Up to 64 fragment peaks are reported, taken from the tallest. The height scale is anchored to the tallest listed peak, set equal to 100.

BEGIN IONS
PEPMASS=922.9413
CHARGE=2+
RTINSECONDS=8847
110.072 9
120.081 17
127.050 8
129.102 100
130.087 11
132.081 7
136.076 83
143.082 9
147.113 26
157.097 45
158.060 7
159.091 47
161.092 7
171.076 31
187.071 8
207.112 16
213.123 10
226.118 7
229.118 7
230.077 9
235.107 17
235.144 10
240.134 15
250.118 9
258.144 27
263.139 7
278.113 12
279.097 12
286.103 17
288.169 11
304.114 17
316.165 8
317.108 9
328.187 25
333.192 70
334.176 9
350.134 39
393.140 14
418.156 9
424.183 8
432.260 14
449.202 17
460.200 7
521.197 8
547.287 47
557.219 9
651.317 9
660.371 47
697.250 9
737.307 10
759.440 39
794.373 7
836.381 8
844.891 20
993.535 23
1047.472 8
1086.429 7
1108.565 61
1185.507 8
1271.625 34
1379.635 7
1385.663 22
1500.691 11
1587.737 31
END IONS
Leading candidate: GVTSDNYDAYVIDVWK
Conf.: high
Runners-up: none
PTMs: none
Elemental formula: C84H121N19O28
Theoretical neutral mass: 1843.8628 Da
Share of listed intensity explained: 87%
Cleavages seen: 13 of 15
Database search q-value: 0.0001
Observed mass: 1843.868 Da
Order not shown by the fragments: G1-V2, A9-Y10
Peak annotations: y1 = 147.113, y2 = 333.192, y3 = 432.260, y4 = 547.287, y5 = 660.371, y6 = 759.440, y8 = 993.535, y9 = 1108.565, y10 = 1271.625, y11 = 1385.663, y12 = 1500.691, y13 = 1587.737, y13++ = 794.373, y14++ = 844.891, b2 = 157.097, b3 = 258.144, b5 = 460.200, b7 = 737.307, b10 = 1086.429, b11 = 1185.507, y1-NH3 = 130.087, y2-NH3 = 316.165, y14-NH3++ = 836.381, b3-H2O = 240.134, b6-NH3 = 557.219, a2 = 129.102, internal DA = 187.071, internal AY-CO = 207.112, internal ID = 229.118, internal DN = 230.077, internal AY = 235.107, internal YV-CO = 235.144, internal NY-CO = 250.118, internal YV = 263.139, internal NY = 278.113, internal YD = 279.097, internal TSD-H2O = 286.103, internal TSD = 304.114, internal SDN = 317.108, internal VID = 328.187, internal AYV = 334.176, internal YDA = 350.134, internal DNY = 393.140, internal TSDN = 418.156, internal DAYV = 449.202, immonium Y = 136.076, immonium W = 159.091

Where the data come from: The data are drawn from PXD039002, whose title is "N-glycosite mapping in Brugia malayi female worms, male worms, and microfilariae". Organism: Brugia malayi. Recorded for this sample: material: whole worms; time: adult male; treatment: PNGase F deglycosylation in 18O water; extract: total tryptic peptides (no enrichment). Peptides were produced with trypsin as the protease. The peptides were measured on Q Exactive.